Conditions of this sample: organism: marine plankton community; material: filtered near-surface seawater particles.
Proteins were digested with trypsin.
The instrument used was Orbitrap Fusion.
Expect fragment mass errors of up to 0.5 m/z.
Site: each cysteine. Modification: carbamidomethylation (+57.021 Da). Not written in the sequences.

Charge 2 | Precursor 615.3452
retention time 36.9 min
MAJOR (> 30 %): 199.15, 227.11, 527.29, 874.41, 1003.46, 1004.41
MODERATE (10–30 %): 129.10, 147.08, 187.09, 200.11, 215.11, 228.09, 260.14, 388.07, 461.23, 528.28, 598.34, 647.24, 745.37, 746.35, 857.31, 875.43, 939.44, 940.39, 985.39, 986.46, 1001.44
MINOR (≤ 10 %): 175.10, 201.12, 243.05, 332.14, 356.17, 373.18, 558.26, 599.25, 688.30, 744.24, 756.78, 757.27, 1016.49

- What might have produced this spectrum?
  LIEEM(ox)APGIIK, very high

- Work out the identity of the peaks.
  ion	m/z
y1-18	129.10
y1	147.08
a2	199.15
b2	227.11
y2	260.14
b3	356.17
y3	373.18
y5	527.29
y5 13C	528.28
y6	598.34
y6 13C	599.25
y7	745.37
b8	857.31
y8	874.41
y8 13C	875.43
y9-17	986.46
y9	1003.46
y9 13C	1004.41

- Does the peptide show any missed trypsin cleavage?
  None present.

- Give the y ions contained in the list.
  y1, y2, y3, y5, y6, y7, y8 and y9.

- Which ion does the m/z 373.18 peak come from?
  The ion observed at m/z 373.18 is y3. It represents the last 3 residues (IIK), charge 1+.